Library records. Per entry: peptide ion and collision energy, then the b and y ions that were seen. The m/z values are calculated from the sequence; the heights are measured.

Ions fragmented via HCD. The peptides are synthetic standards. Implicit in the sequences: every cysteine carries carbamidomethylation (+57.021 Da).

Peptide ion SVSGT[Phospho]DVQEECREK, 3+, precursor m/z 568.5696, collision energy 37
m/z 147.1128 height 21 annotation y1 / m/z 187.1077 height 59 annotation b2 / m/z 274.1397 height 5 annotation b3 / m/z 276.1554 height 3 annotation y2 / m/z 432.2565 height 13 annotation y3 /
m/z 489.7191 height 17 annotation y7^2+ / m/z 512.1752 height 7 annotation b5 / m/z 539.2533 height 29 annotation y8^2+ / m/z 592.2872 height 41 annotation y4 / m/z 596.7668 height 30 annotation y9^2+ /
m/z 721.3298 height 47 annotation y5 / m/z 759.3005 height 12 annotation y12^2+ / m/z 850.3723 height 95 annotation y6 / m/z 978.4309 height 100 annotation y7 / m/z 1077.4994 height 35 annotation y8 /
m/z 1192.5262 height 15 annotation y9

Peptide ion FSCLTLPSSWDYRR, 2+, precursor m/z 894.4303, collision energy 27
m/z 175.1190 height 26 annotation y1 / m/z 395.1384 height 11 annotation b3 / m/z 494.2834 height 100 annotation y3 / m/z 508.2224 height 5 annotation b4 / m/z 533.7569 height 16 annotation y8^2+ /
m/z 590.2989 height 15 annotation y9^2+ / m/z 609.2701 height 19 annotation b5 / m/z 640.8228 height 15 annotation y10^2+ / m/z 697.3647 height 15 annotation y11^2+ / m/z 722.3542 height 27 annotation b6 /
m/z 777.3801 height 21 annotation y12^2+ / m/z 820.8961 height 5 annotation y13^2+ / m/z 1066.5065 height 53 annotation y8 / m/z 1179.5906 height 10 annotation y9 / m/z 1294.5773 height 13 annotation b11 /
m/z 1613.7417 height 11 annotation b13

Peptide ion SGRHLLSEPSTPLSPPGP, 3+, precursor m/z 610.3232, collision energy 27
m/z 116.0706 height 14 annotation y1 / m/z 173.0921 height 6 annotation y2 / m/z 270.1448 height 28 annotation y3 / m/z 332.6981 height 1 annotation b6^2+ / m/z 367.1976 height 100 annotation y4 /
m/z 376.2141 height 1 annotation b7^2+ / m/z 440.7354 height 8 annotation b8^2+ / m/z 454.2296 height 6 annotation y5 / m/z 489.2618 height 3 annotation b9^2+ / m/z 532.7778 height 2 annotation b10^2+ /
m/z 551.3049 height 4 annotation b5 / m/z 583.3016 height 20 annotation b11^2+ / m/z 631.8280 height 6 annotation b12^2+ / m/z 664.3889 height 8 annotation b6 / m/z 688.3701 height 19 annotation b13^2+ /
m/z 731.8860 height 44 annotation b14^2+ / m/z 751.4210 height 3 annotation b7 / m/z 765.4141 height 1 annotation y8 / m/z 780.4125 height 8 annotation b15^2+ / m/z 828.9388 height 3 annotation b16^2+ /
m/z 857.4496 height 7 annotation b17^2+ / m/z 880.4636 height 18 annotation b8 / m/z 949.4989 height 1 annotation y10 / m/z 1064.5483 height 2 annotation b10 / m/z 1165.5735 height 13 annotation y12 /
m/z 1462.7649 height 2 annotation b14

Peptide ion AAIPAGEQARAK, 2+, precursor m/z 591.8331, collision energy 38
m/z 143.0815 height 6 annotation b2 / m/z 147.1128 height 4 annotation y1 / m/z 256.1656 height 2 annotation b3 / m/z 374.2510 height 1 annotation y3 / m/z 380.2090 height 4 annotation y7^2+ /
m/z 415.7276 height 9 annotation y8^2+ / m/z 445.2881 height 5 annotation y4 / m/z 464.2540 height 60 annotation y9^2+ / m/z 520.7960 height 3 annotation y10^2+ / m/z 573.3467 height 11 annotation y5 /
m/z 759.4108 height 41 annotation y7 / m/z 830.4479 height 37 annotation y8 / m/z 927.5007 height 100 annotation y9 / m/z 1040.5847 height 1 annotation y10

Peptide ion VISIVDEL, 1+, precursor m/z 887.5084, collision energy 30
m/z 132.1019 height 7 annotation y1 / m/z 213.1598 height 100 annotation b2 / m/z 300.1918 height 6 annotation b3 / m/z 413.2758 height 52 annotation b4 / m/z 475.2399 height 29 annotation y4 /
m/z 675.3560 height 6 annotation y6 / m/z 756.4138 height 10 annotation b7

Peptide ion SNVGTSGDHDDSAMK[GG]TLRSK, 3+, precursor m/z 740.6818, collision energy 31
m/z 202.0822 height 67 annotation b2 / m/z 234.1448 height 2 annotation y2 / m/z 301.1506 height 9 annotation b3 / m/z 358.1721 height 2 annotation b4 / m/z 390.2459 height 2 annotation y3 /
m/z 423.7614 height 3 annotation y6^2+ / m/z 459.2198 height 2 annotation b5 / m/z 489.2817 height 3 annotation y7^2+ / m/z 503.3300 height 3 annotation y4 / m/z 568.3162 height 3 annotation y9^2+ /
m/z 604.3777 height 8 annotation y5 / m/z 625.8297 height 1 annotation y10^2+ / m/z 683.3432 height 2 annotation y11^2+ / m/z 751.8726 height 16 annotation y12^2+ / m/z 809.3861 height 2 annotation y13^2+ /
m/z 837.8969 height 15 annotation y14^2+ / m/z 846.5156 height 3 annotation y6 / m/z 881.4128 height 28 annotation y15^2+ / m/z 931.9367 height 20 annotation y16^2+ / m/z 960.4474 height 100 annotation y17^2+ /
m/z 1009.9816 height 28 annotation y18^2+ / m/z 1135.6252 height 4 annotation y9 / m/z 1250.6521 height 3 annotation y10 / m/z 1365.6791 height 2 annotation y11

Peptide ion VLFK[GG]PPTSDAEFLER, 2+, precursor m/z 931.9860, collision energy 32
m/z 175.1190 height 3 annotation y1 / m/z 213.1598 height 11 annotation b2 / m/z 360.2282 height 2 annotation b3 / m/z 564.3140 height 3 annotation y4 / m/z 582.7802 height 5 annotation y10^2+ /
m/z 602.3660 height 6 annotation b4 / m/z 631.3066 height 30 annotation y11^2+ / m/z 752.3755 height 3 annotation y12^2+ / m/z 764.3937 height 9 annotation y6 / m/z 879.4207 height 1 annotation y7 /
m/z 966.4527 height 3 annotation y8 / m/z 1067.5004 height 3 annotation y9 / m/z 1164.5531 height 14 annotation y10 / m/z 1261.6060 height 100 annotation y11 / m/z 1503.7438 height 2 annotation y12 /
m/z 1650.8123 height 1 annotation y13